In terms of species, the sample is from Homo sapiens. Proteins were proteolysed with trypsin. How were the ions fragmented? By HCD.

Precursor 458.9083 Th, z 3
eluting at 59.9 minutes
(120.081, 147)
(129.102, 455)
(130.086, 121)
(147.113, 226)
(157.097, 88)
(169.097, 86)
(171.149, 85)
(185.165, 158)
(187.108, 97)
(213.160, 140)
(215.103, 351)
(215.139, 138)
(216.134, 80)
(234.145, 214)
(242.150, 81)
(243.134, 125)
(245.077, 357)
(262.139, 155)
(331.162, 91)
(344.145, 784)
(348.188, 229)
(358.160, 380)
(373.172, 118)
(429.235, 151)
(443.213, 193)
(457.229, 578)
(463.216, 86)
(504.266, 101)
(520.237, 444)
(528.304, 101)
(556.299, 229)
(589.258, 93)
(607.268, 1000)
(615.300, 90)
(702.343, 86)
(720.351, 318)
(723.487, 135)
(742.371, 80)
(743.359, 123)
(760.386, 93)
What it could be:
- VDEIVVLSGDNSK 99%
Modifications: none
Calculated mass: 1373.7038 Da
Precursor error: -0.5 ppm
Backbone bonds with an ion: 11 of 12
From protein: Flotillin-2 (FLOT2, Q14254)
Organism: Homo sapiens
Order not fixed by the main ion series: V1-D2
Interpreted peaks: 147.113 [y1] | 234.145 [y2] | 348.188 [y3] | 463.216 [y4] | 520.237 [y5] | 607.268 [y6] | 720.351 [y7] | 215.103 [b2] | 344.145 [b3] | 457.229 [b4] | 556.299 [b5] | 129.102 [y1-H2O] | 130.086 [y1-NH3] | 216.134 [y2-H2O] | 331.162 [y3-NH3] | 589.258 [y6-H2O] | 702.343 [y7-H2O] | 187.108 [a2] | 429.235 [a4] | 528.304 [a5] | 185.165 [int IV-CO] | 213.160 [int IV] | 215.139 [int EI-CO] | 243.134 [int EI] | 245.077 [int DE] | 358.160 [int DEI] | 373.172 [int LSGD]